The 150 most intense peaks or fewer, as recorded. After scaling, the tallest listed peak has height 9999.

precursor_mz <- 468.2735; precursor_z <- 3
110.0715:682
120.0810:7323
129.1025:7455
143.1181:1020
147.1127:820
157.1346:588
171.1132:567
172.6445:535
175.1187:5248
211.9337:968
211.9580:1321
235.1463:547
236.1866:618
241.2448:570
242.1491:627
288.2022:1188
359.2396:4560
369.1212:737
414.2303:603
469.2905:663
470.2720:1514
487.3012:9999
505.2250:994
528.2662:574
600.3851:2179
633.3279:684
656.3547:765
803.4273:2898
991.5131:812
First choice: IGLKDEFLQAIR, probability 0.99
Modifications: none
Molecular formula: C64H107N17O18
Theoretical neutral mass: 1401.7980 Da
Mass error: +0.5 ppm
Share of listed intensity explained: 71%
Backbone bonds with an ion: 8 of 11
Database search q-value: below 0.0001
Organism: Bacillus subtilis
Residues whose order the peaks leave open: I1-G2, L3-K4, D5-E6
Peaks accounted for: imm(F) = 120.0810, a2 = 143.1181, b2 = 171.1132, y1 = 175.1187, LQ internal = 242.1491, y2 = 288.2022, y3 = 359.2396, y4-H2O = 469.2905, y4-NH3 = 470.2720, y4 = 487.3012, DEFL internal = 505.2250, y5 = 600.3851, b6 = 656.3547, b7 = 803.4273, y8 = 991.5131

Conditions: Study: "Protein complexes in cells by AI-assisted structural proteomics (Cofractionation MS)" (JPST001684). Organism(s): Bacillus subtilis subsp. subtilis str. 168. Sample details: strain: 168. Proteolysis was carried out with trypsin. The mass spectrometer was Q Exactive.